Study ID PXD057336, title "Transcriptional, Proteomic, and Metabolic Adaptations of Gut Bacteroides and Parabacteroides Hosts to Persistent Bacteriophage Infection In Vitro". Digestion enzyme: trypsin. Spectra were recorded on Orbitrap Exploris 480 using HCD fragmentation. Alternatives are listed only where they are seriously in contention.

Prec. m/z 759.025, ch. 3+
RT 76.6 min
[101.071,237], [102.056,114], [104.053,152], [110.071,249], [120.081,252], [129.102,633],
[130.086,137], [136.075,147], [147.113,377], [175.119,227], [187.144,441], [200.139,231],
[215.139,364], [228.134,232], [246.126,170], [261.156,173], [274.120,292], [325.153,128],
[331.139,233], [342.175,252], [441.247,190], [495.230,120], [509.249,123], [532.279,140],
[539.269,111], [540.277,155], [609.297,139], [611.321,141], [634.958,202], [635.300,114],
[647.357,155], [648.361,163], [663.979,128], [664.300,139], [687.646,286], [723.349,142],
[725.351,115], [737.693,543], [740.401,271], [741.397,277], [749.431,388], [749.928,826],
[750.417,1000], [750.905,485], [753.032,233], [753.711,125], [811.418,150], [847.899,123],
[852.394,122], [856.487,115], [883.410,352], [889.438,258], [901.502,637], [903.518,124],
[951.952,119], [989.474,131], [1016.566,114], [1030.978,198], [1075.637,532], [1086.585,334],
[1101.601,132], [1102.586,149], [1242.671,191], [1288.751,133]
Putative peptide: TLASHALC(cam)IFGDHQDVM(ox)STR
Posterior probability: 90%
Molecular formula: C95H151N29O32S2
Calculated monoisotopic mass: 2274.0521 Da
Share of listed intensity explained: 26%
Backbone bonds with an ion: 7 of 19
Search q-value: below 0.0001
Neutral mass: 2274.053 Da
What each peak is: y1 175.119, y5 609.297, y7 852.394, y8 2+ 495.230, y14 2+ 847.899, y18 2+ 1030.978, y18 3+ 687.646, b2 215.139, b16 2+ 883.410, a2 187.144, prec-CH4SO 3+ 737.693, prec-H2O 3+ 753.032, immonium Q 101.071, immonium M 104.053, immonium H 110.071, immonium F 120.081